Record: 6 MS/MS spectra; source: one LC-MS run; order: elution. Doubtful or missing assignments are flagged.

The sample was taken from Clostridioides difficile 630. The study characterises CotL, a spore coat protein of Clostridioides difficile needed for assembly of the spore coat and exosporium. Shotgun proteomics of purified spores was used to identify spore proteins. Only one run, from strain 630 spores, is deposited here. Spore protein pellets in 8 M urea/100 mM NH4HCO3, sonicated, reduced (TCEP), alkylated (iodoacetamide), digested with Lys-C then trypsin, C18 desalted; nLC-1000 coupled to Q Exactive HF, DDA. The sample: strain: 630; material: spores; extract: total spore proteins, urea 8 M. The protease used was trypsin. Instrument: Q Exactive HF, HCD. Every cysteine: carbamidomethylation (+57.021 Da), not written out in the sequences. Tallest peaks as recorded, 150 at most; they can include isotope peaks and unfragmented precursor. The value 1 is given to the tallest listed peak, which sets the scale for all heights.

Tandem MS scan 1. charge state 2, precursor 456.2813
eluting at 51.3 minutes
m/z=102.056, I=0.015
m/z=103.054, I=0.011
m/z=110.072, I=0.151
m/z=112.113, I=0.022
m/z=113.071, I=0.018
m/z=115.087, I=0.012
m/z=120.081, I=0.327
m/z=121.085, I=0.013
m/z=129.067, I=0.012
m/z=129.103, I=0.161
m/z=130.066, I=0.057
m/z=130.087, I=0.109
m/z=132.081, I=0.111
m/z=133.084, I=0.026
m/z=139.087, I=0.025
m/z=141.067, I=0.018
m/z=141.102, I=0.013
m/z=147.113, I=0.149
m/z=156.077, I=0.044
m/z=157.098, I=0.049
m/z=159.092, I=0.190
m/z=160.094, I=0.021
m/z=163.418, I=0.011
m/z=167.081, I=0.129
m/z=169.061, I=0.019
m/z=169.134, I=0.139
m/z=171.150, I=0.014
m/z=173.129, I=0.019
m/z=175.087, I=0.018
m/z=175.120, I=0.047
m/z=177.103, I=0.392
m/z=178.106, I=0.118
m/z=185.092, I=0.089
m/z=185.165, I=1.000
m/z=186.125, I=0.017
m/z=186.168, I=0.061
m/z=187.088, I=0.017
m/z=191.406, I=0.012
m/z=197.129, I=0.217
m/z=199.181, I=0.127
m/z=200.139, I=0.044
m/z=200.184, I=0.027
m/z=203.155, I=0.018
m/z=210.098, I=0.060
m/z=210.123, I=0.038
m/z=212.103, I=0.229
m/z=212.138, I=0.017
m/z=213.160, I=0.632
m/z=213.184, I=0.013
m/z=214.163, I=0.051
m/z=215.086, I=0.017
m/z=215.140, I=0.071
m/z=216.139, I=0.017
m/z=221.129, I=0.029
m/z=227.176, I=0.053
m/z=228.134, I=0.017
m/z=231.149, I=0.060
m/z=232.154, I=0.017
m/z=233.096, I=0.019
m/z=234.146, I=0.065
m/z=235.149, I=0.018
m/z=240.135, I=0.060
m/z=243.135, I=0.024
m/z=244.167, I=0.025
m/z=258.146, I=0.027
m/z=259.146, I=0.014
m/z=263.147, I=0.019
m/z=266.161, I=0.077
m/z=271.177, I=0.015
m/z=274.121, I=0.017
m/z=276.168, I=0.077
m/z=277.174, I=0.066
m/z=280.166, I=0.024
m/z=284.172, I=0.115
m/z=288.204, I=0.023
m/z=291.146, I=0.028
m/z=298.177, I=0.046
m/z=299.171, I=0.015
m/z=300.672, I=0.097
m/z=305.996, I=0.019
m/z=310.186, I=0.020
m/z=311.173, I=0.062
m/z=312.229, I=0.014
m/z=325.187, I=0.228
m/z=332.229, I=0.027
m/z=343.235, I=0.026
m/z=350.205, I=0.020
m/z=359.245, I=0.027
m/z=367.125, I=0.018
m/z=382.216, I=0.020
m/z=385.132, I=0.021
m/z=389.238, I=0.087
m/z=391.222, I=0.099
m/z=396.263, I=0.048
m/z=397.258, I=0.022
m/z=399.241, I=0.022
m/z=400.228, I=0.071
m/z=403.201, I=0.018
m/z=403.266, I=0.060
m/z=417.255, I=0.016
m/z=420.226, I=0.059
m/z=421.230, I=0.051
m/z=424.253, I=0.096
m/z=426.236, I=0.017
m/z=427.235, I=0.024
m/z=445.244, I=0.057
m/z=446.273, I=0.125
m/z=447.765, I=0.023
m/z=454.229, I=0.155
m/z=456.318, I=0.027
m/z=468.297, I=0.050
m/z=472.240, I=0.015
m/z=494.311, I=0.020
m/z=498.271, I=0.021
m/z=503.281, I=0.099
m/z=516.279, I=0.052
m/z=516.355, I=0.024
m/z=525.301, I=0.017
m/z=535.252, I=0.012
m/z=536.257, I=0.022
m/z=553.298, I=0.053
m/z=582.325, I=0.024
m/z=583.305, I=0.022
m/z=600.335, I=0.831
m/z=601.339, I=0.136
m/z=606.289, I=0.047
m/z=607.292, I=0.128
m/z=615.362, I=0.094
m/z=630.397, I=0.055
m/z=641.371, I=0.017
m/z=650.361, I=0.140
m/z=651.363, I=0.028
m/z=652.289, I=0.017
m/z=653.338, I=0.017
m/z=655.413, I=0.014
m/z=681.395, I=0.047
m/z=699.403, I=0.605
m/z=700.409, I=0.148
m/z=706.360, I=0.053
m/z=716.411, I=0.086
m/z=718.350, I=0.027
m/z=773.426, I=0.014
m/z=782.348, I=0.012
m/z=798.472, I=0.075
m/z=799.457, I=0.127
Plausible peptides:
1. LVVPNIEK 95%
Source protein: Transcriptional regulator, RpiR family (CD630_30440, Q184N2)
Location: 225-232
Marked peaks: {"147.113": "y1", "389.238": "y3", "503.281": "y4", "600.335": "y5", "300.672": "y5++", "699.403": "y6", "350.205": "y6++", "798.472": "y7", "213.160": "b2", "312.229": "b3", "129.103": "y1-H2O", "130.087": "y1-NH3", "258.146": "y2-H2O", "582.325": "y5-H2O", "583.305": "y5-NH3", "681.395": "y6-H2O", "391.222": "y7-NH3++", "185.165": "a2", "447.765": "precursor-NH3++", "169.134": "int VP-CO", "197.129": "int VP", "200.139": "int NI-CO", "212.103": "int PN", "215.140": "int IE-CO", "228.134": "int NI", "243.135": "int IE", "311.173": "int VPN", "325.187": "int PNI", "424.253": "int VPNI", "454.229": "int PNIE", "102.056": "Imm-E", "186.168": "a2 M+1", "214.163": "b2 M+1", "601.339": "y5 M+1", "700.409": "y6 M+1"}

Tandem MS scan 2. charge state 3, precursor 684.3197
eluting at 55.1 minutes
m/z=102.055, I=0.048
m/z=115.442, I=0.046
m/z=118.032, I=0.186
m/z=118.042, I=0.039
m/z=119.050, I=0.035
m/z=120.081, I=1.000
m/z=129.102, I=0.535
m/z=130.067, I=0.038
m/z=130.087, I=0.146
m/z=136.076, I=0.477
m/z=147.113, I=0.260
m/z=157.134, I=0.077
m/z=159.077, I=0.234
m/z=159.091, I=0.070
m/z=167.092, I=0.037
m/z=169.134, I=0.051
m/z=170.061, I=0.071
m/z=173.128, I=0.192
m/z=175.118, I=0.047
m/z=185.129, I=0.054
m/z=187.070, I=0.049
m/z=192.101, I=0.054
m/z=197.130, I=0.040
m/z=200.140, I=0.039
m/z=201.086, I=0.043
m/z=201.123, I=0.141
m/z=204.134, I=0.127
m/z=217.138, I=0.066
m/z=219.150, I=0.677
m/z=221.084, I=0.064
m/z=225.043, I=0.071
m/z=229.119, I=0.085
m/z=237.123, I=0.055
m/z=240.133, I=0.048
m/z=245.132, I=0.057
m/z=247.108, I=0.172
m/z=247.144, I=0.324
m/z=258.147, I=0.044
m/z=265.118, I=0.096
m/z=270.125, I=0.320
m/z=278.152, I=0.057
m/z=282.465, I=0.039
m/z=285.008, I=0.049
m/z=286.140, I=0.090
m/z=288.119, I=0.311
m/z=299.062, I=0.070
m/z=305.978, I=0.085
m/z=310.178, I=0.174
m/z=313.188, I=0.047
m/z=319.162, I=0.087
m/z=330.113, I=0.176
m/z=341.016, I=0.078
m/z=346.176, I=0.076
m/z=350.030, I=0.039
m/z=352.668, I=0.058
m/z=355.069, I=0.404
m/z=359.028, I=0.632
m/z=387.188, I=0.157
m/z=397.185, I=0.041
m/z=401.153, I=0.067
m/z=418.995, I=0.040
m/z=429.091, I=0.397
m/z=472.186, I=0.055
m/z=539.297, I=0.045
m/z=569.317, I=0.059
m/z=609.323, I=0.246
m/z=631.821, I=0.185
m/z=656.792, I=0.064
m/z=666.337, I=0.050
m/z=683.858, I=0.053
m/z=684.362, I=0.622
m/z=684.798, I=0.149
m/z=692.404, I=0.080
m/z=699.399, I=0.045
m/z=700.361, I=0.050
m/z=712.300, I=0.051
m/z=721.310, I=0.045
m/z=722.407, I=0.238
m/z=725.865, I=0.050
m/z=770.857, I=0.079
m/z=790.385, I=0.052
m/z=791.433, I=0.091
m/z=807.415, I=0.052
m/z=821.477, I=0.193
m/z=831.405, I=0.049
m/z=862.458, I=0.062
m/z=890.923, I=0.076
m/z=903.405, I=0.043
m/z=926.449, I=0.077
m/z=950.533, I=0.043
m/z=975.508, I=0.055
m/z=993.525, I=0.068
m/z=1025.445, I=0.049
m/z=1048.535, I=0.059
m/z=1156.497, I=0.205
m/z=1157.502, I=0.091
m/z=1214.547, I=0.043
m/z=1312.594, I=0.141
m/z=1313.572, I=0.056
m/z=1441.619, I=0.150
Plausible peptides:
1. FVYTVEGVDDNNEYKMK 95%
Source protein: Peptidase propeptide and ypeb domain protein (CD630_16220, Q186H8)
Location: 93-109
Marked peaks: {"147.113": "y1", "278.152": "y2", "569.317": "y4", "926.449": "y7", "1156.497": "y9", "1312.594": "y11", "656.792": "y11++", "1441.619": "y12", "721.310": "y12++", "770.857": "y13++", "247.144": "b2", "129.102": "y1-H2O", "130.087": "y1-NH3", "712.300": "y12-H2O++", "219.150": "a2", "286.140": "int VEG", "387.188": "int TVEG", "102.055": "Imm-E", "120.081": "Imm-F", "136.076": "Imm-Y", "1157.502": "y9 M+1"}

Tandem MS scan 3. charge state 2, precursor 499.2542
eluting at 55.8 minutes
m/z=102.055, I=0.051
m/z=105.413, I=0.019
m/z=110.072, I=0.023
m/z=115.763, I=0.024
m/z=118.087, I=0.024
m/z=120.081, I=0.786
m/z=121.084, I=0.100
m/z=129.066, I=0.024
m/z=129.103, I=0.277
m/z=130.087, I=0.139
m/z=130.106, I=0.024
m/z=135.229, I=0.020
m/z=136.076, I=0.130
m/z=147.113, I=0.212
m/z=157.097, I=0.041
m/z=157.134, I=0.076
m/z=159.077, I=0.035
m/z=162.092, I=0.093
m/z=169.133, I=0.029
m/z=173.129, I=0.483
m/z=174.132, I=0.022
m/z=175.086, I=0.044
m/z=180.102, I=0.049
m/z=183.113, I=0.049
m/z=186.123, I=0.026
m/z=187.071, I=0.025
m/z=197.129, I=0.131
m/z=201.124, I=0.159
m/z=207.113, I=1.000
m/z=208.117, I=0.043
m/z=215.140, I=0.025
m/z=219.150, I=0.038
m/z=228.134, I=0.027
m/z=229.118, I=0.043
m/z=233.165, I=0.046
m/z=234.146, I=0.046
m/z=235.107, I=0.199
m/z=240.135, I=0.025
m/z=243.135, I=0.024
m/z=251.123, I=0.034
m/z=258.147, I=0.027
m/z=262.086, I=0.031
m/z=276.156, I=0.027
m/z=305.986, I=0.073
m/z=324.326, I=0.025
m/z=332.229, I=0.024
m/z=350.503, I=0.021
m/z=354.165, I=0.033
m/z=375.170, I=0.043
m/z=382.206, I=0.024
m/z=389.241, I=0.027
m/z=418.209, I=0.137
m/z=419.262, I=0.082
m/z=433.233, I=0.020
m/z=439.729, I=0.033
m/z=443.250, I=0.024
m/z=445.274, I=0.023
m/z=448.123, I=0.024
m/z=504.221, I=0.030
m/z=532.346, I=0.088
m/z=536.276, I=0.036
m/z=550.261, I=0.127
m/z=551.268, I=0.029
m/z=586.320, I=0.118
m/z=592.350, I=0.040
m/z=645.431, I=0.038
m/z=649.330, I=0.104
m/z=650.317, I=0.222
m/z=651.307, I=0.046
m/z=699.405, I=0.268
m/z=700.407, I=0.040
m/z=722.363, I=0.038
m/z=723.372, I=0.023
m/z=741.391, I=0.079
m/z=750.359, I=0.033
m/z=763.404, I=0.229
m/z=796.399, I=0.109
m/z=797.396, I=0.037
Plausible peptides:
1. SFLNM[Oxidation]LEK 90%
Source protein: Heat-inducible transcription repressor HrcA (hrcA, Q182F0)
Location: 254-261
Marked peaks: {"147.113": "y1", "276.156": "y2", "389.241": "y3", "536.276": "y4", "650.317": "y5", "763.404": "y6", "382.206": "y6++", "235.107": "b2", "722.363": "b6", "129.103": "y1-H2O", "130.087": "y1-NH3", "258.147": "y2-H2O", "586.320": "y5-CH4SO", "699.405": "y6-CH4SO", "207.113": "a2", "215.140": "int LE-CO", "228.134": "int LN", "243.135": "int LE", "262.086": "int NM[Oxidation]", "375.170": "int LNM[Oxidation]", "102.055": "Imm-E", "120.081": "Imm-F", "121.084": "Imm-F M+1", "130.106": "y1-H2O M+1", "208.117": "a2 M+1", "700.407": "y6-CH4SO M+1", "723.372": "b6 M+1"}

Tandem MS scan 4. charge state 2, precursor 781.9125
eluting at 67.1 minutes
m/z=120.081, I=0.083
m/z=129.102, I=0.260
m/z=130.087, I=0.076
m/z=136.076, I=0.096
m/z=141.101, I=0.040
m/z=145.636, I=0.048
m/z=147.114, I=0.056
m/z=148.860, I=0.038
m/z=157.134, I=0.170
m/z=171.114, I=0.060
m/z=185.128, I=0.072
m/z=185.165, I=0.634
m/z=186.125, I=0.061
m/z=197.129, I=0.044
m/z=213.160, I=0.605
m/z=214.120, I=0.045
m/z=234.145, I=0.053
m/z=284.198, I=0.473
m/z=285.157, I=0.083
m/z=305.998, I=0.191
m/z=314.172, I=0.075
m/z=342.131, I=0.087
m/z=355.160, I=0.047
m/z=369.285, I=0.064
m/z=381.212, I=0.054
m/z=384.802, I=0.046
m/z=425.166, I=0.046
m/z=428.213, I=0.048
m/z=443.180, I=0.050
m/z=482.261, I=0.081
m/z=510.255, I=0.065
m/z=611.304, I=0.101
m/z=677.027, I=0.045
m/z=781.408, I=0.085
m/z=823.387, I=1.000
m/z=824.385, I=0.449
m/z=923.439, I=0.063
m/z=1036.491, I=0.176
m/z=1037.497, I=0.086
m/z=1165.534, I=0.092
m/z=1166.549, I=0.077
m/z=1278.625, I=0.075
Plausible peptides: unknown

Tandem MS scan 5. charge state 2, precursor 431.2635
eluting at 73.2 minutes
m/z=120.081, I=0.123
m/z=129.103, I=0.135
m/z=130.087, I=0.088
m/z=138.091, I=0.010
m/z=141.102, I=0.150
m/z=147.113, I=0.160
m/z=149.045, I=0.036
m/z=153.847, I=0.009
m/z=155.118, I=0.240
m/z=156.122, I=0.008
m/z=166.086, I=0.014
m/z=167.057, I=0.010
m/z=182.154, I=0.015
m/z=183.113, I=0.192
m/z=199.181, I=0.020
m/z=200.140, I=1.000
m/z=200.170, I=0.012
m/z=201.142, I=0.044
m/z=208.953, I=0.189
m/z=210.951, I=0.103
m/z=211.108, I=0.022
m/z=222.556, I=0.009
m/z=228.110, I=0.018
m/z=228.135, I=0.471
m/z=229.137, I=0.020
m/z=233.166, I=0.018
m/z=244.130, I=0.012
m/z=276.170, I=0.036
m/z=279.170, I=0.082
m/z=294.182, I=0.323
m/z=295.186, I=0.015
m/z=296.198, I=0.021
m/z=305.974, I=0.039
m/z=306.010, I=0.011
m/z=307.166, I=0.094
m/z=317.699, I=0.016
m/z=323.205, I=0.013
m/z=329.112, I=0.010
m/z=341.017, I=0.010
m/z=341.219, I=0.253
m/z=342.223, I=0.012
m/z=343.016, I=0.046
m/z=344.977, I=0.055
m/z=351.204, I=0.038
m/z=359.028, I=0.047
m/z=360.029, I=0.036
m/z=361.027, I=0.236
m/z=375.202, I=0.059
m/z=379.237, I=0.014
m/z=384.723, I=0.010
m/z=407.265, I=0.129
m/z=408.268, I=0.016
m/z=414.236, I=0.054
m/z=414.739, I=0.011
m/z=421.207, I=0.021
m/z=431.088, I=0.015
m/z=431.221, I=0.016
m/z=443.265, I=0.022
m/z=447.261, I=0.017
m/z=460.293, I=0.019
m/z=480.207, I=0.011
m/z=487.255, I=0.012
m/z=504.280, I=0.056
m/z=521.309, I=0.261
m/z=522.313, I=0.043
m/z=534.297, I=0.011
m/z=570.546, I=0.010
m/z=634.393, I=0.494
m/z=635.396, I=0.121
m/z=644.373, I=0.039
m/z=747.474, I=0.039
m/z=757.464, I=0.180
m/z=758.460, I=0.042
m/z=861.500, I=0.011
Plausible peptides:
1. NIINLFK 95%
Source protein: Oxidoreductase (Fad-binding domain) (CD630_28260, Q183Q9)
Location: 140-146
Marked peaks: {"147.113": "y1", "294.182": "y2", "407.265": "y3", "521.309": "y4", "634.393": "y5", "317.699": "y5++", "747.474": "y6", "228.135": "b2", "341.219": "b3", "129.103": "y1-H2O", "130.087": "y1-NH3", "276.170": "y2-H2O", "504.280": "y4-NH3", "211.108": "b2-NH3", "323.205": "b3-H2O", "200.140": "a2", "375.202": "int NLF", "120.081": "Imm-F", "201.142": "a2 M+1", "229.137": "b2 M+1", "295.186": "y2 M+1", "342.223": "b3 M+1", "408.268": "y3 M+1", "522.313": "y4 M+1", "635.396": "y5 M+1"}

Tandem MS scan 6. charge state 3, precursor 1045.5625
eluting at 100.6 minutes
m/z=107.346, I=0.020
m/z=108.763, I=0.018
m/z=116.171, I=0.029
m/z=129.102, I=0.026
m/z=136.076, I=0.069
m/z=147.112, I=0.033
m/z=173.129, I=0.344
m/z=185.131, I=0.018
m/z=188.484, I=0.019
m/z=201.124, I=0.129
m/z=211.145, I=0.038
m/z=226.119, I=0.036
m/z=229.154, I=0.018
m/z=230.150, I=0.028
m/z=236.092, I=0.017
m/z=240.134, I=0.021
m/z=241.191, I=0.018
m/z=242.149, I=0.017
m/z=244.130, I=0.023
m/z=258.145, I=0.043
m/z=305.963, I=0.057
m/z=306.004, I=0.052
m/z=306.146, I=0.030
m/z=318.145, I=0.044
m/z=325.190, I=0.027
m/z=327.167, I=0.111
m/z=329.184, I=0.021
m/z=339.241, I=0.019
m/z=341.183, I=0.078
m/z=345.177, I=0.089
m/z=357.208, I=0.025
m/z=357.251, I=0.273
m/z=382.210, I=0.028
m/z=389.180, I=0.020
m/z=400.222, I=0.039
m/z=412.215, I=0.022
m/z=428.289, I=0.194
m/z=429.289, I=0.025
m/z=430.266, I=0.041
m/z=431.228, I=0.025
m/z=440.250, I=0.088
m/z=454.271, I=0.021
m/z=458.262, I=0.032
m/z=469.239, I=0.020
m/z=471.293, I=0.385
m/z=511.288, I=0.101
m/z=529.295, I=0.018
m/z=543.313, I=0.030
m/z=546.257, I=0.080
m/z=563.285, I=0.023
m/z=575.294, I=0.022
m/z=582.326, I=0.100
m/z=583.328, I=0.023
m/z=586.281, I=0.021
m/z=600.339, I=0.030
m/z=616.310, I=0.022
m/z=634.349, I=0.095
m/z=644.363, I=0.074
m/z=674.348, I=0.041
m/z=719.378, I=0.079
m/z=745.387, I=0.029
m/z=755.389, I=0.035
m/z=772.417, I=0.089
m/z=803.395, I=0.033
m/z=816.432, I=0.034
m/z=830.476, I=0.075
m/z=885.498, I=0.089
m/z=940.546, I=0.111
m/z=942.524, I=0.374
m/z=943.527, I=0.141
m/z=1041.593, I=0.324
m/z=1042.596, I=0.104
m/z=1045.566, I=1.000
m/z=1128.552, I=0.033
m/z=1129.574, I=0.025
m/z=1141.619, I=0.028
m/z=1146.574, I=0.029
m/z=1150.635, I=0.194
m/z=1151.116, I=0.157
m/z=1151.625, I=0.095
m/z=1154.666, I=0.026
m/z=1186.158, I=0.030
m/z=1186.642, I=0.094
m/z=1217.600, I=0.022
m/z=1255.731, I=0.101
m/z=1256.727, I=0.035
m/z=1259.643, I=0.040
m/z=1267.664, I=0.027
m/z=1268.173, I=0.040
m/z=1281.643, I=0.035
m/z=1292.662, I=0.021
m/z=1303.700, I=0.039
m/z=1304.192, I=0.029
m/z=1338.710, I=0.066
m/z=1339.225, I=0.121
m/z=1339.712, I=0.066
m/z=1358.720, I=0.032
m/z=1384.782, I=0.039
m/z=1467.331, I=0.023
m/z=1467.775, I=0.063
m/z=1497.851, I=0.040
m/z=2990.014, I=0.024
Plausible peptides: unidentified